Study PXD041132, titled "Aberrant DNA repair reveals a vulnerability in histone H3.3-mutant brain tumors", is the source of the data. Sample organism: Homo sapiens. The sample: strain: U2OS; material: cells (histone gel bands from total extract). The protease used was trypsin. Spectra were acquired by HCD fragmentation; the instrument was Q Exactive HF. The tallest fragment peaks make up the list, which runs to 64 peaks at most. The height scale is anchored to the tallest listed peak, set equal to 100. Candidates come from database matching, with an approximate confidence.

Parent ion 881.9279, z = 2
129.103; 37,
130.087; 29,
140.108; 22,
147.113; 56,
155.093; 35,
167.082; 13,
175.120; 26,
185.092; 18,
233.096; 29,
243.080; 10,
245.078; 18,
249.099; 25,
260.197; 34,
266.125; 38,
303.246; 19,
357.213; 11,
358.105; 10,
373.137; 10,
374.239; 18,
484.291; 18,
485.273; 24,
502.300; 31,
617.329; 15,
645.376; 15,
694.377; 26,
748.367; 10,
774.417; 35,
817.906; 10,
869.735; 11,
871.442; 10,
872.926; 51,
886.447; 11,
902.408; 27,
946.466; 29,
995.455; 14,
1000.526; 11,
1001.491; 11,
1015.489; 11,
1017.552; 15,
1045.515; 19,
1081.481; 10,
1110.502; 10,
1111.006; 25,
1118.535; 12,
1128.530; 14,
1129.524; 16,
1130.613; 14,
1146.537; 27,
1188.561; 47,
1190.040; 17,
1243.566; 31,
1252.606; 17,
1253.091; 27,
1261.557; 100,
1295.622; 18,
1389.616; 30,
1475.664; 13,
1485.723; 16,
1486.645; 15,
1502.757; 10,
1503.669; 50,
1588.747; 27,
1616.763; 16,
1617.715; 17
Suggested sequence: EMDEQIRLMDQNLK - 0.99
Precursor mass error: +1.3 ppm | Explained intensity: 61% | Bond coverage: 10 of 13 | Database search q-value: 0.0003 | Observed mass: 1761.841 Da
Peak assignments: y1 at 147.11, y2 at 260.20, y3 at 374.24, y4 at 502.30, y5 at 617.33, y6 at 748.37, y8 at 1017.55, y11++ at 694.38, y12 at 1502.76, b7 at 902.41, b8 at 1015.49, b9 at 1146.54, b10 at 1261.56, b11 at 1389.62, b12 at 1503.67, b13 at 1616.76, y1-H2O at 129.10, y1-NH3 at 130.09, y3-NH3 at 357.21, y4-H2O at 484.29, y4-NH3 at 485.27, y8-NH3 at 1000.53, y12-NH3 at 1485.72, b2-H2O at 243.08, b3-H2O at 358.11, b9-H2O at 1128.53, b10-H2O at 1243.57, b12-NH3 at 1486.65, a2 at 233.10, a9 at 1118.54, a12 at 1475.66, a13 at 1588.75, prec-H2O++ at 872.93, int DE at 245.08, int DEQ at 373.14, b9-H2O iso1 at 1129.52